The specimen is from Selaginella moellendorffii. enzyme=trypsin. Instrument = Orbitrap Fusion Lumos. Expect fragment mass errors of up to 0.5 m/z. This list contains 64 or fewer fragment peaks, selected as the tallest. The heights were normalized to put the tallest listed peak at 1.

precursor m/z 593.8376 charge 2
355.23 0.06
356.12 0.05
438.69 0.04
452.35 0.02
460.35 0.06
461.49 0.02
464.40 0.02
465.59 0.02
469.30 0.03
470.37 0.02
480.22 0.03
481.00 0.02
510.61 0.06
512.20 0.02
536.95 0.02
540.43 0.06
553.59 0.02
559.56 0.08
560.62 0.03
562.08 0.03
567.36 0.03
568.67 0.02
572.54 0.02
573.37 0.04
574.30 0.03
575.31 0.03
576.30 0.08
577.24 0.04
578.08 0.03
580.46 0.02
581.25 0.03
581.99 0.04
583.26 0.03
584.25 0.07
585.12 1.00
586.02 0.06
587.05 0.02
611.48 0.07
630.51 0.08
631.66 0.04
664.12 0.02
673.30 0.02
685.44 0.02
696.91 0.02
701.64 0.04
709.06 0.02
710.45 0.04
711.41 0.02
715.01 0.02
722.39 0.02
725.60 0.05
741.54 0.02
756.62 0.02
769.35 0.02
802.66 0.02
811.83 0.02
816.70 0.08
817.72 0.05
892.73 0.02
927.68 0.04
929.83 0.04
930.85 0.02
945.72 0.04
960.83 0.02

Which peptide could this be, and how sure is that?
QEIDAAVTVLK (confident, 99%)

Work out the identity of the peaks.
y4 460.35, y4 13C 461.49, b4-NH3 469.30, b5-NH3 540.43, y5 559.56, y5 13C 560.62, prec-H2O^2 585.12, b6-NH3 611.48, y6 630.51, y6 13C 631.66, y7 701.64, b7-NH3 710.45, b7-NH3 13C 711.41, y8 816.70, y8 13C 817.72, b9 927.68, y9 929.83, y9 13C 930.85

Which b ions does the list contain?
b9.

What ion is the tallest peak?
m/z 585.12 is labelled prec-H2O^2, which refers to the whole peptide after loss of water.